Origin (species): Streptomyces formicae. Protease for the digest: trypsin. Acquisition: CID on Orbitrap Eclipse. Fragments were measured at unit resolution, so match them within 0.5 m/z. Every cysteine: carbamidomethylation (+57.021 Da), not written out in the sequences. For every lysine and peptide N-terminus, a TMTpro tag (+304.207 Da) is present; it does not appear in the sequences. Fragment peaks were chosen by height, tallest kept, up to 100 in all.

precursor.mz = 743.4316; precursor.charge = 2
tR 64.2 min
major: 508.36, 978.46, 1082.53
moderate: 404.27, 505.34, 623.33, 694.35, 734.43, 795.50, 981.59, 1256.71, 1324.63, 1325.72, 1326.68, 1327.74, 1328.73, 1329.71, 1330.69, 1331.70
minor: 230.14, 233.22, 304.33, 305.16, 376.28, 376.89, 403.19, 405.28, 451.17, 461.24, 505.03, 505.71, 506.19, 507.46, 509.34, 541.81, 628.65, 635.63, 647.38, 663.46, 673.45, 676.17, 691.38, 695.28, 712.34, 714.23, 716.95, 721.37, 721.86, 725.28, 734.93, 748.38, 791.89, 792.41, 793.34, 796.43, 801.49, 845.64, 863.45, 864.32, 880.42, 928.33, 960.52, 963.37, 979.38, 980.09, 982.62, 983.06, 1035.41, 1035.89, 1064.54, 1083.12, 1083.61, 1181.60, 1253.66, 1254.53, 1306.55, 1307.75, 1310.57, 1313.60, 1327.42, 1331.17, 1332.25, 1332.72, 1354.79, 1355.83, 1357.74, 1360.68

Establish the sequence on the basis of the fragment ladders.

The precursor is at m/z 743.4316, its charge is 2+, and its neutral mass is 1484.849 Da.

The y ions, taken from the C-terminus, build up from water plus a proton (19.018):
y2 508.36: +489.34 = tentatively G + K(+304.21), order unknown
y3 623.33: +114.97 = D
y4 694.35: +71.02 = A
y5 795.50: +101.15 = T
y6 981.59: +186.09 = W
y7 1082.53: +100.94 = T
Intact peptide (MH+) less the final y ion: 403.33 = V with the terminal +304.21

b series (read from the N-terminus; start 1.007, a proton):
b1 404.27: +403.26 = V with the terminal +304.21
b2 505.34: +101.07 = T
b3 691.38: +186.04 = W
b4 792.41: +101.03 = T
b5 863.45: +71.04 = A
b6 978.46: +115.01 = D
The gap from the last b ion to the whole peptide (MH+, less water) is 489.39, which corresponds to tentatively G + K(+304.21), order unknown

That gives VTWTAD(489.34 Da); these steps do not settle the rest.

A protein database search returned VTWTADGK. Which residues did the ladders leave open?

- GK[TMTpro]: calculated 489.324, observed 489.34
The peptide's calculated mass is 1484.848 Da.

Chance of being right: 99%
Annotation: 376.28 a1, 404.27 b1, 405.28 b1 isotope, 505.34 b2, 508.36 y2, 509.34 y2 isotope, 541.81 y7++, 623.33 y3, 663.46 a3, 673.45 b3-H2O, 691.38 b3, 694.35 y4, 695.28 y4 isotope, 734.43 precursor-H2O++, 792.41 b4, 793.34 b4 isotope, 795.50 y5, 796.43 y5 isotope, 863.45 b5, 864.32 b5 isotope, 960.52 b6-H2O, 978.46 b6, 979.38 b6 isotope, 981.59 y6, 982.62 y6 isotope, 1082.53 y7